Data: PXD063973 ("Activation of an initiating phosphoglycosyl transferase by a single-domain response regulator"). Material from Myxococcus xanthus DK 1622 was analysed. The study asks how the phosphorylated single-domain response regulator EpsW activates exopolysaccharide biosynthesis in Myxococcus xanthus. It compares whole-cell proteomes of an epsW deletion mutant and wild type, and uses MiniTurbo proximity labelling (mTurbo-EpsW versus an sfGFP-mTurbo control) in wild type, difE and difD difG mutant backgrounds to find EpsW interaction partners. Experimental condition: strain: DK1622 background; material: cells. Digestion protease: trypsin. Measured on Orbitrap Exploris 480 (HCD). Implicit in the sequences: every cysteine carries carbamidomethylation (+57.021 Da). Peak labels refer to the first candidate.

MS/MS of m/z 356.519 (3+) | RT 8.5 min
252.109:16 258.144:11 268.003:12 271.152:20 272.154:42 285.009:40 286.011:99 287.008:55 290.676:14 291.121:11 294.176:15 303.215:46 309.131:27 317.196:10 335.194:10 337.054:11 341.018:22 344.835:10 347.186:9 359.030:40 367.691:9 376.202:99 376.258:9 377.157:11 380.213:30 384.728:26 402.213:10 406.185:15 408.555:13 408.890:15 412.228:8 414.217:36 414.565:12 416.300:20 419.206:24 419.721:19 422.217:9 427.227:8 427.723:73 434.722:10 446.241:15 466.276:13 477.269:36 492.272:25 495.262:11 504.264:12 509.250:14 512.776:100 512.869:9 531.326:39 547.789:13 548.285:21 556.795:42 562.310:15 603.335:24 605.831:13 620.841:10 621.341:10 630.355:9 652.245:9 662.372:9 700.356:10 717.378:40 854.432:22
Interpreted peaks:
y2+: 303.22
y3+: 416.30
y4+: 531.33
y5+: 662.37
y6++: 380.21
b3+: 309.13
b4+: 406.19
b6+: 652.25
b3-H2O+: 291.12
Interpretation: GHNPMDIKR
Estimated confidence: 0.75
Neutral mass: 1066.535 Da